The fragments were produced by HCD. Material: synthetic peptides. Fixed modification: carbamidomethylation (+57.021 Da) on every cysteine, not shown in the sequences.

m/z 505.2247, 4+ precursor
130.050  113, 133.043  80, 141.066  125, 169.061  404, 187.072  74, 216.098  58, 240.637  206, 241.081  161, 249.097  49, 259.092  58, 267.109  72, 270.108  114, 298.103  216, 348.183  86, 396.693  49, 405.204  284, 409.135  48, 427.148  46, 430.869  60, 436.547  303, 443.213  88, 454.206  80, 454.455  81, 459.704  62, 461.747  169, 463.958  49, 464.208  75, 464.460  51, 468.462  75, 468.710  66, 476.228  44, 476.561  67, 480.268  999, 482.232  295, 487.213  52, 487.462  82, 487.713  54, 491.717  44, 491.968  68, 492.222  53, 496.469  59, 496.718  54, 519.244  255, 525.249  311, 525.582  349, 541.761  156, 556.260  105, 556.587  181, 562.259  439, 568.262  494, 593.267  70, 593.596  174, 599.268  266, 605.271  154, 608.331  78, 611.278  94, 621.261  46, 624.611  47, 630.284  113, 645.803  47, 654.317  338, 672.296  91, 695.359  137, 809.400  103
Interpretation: EGEEEHPQCLNSQPHAR
ID confidence: 0.99
Intensity explained: 63%
Bonds covered: 12 of 16
What each peak is:
130.050  113 "unknown", 133.043  80 "immonium C(cam)", 141.066  125 "unknown", 169.061  404 "b2-H2O", 187.072  74 "b2", 216.098  58 "SQ internal", 240.637  206 "y4++", 241.081  161 "EE-H2O internal", 249.097  49 "EH-H2O internal", 259.092  58 "EE internal", 267.109  72 "EH internal", 270.108  114 "unknown", 298.103  216 "b3-H2O", 348.183  86 "y6++", 396.693  49 "y7-NH3++", 405.204  284 "y7++", 409.135  48 "unknown", 427.148  46 "b4-H2O", 430.869  60 "unknown", 436.547  303 "y11+++", 443.213  88 "unknown", 454.206  80 "unknown", 454.455  81 "unknown", 459.704  62 "unknown", 461.747  169 "y8++", 463.958  49 "unknown", 464.208  75 "unknown", 464.460  51 "unknown", 468.462  75 "unknown", 468.710  66 "unknown", 476.228  44 "unknown", 476.561  67 "unknown", 480.268  999 "y4", 482.232  295 "y12+++", 487.213  52 "unknown", 487.462  82 "unknown", 487.713  54 "unknown", 491.717  44 "unknown", 491.968  68 "unknown", 492.222  53 "EHPQ internal", 496.469  59 "unknown", 496.718  54 "unknown", 519.244  255 "unknown", 525.249  311 "y13+++", 525.582  349 "y13+++ M+1", 541.761  156 "y9++", 556.260  105 "unknown", 556.587  181 "unknown", 562.259  439 "unknown", 568.262  494 "y14+++", 593.267  70 "unknown", 593.596  174 "unknown", 599.268  266 "unknown", 605.271  154 "unknown", 608.331  78 "y5", 611.278  94 "y15+++", 621.261  46 "unknown", 624.611  47 "unknown", 630.284  113 "y16+++", 645.803  47 "y11-NH3++", 654.317  338 "y11++", 672.296  91 "unknown", 695.359  137 "y6", 809.400  103 "y7"